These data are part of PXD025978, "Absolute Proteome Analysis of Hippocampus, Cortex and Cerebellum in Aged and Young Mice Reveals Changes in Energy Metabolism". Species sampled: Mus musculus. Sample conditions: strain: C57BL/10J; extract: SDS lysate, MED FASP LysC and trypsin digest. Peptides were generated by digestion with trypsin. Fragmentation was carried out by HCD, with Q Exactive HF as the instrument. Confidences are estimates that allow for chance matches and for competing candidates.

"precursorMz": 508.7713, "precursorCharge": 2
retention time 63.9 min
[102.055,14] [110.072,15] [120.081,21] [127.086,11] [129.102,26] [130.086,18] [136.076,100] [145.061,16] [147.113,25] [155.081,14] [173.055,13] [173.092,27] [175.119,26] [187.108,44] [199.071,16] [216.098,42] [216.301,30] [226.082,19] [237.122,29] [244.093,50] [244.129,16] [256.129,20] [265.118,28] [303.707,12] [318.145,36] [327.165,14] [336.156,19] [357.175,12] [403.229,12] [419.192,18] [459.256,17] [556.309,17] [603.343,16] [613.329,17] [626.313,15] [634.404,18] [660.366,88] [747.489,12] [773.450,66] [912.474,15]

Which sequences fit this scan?
NELGSILDR
Confidence: confident

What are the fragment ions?
102.06 = imm(E) | 175.12 = y1 | 216.10 = a2 | 226.08 = b2-H2O | 244.09 = b2 | 357.18 = b3 | 403.23 = y3 | 603.34 = y5 | 660.37 = y6 | 773.45 = y7

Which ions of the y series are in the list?
y1, y3, y5, y6 and y7.